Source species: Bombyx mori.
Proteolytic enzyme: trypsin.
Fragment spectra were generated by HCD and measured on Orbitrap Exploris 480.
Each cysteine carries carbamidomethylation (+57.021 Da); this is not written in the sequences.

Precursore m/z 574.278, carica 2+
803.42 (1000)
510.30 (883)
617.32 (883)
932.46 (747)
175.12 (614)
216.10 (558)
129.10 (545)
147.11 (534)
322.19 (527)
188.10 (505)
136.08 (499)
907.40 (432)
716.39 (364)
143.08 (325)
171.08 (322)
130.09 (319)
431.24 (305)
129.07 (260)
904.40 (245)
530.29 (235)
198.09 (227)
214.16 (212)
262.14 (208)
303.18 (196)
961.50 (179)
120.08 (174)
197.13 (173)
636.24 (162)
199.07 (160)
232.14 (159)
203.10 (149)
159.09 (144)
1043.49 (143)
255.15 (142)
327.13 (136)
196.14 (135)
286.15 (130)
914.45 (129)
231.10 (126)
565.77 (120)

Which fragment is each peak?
[(175.12, "y1"), (303.18, "y2"), (431.24, "y3"), (617.32, "y4"), (716.39, "y5"), (803.42, "y6"), (932.46, "y7"), (216.10, "b2"), (286.15, "y2-NH3"), (914.45, "y7-H2O"), (198.09, "b2-H2O"), (199.07, "b2-NH3"), (327.13, "b3-H2O"), (188.10, "a2"), (565.77, "precursor-NH3^2"), (203.10, "int(TE-CO)"), (231.10, "int(TE)"), (159.09, "Imm-W")]

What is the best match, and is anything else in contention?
{"NTESVWQQR": "99%"}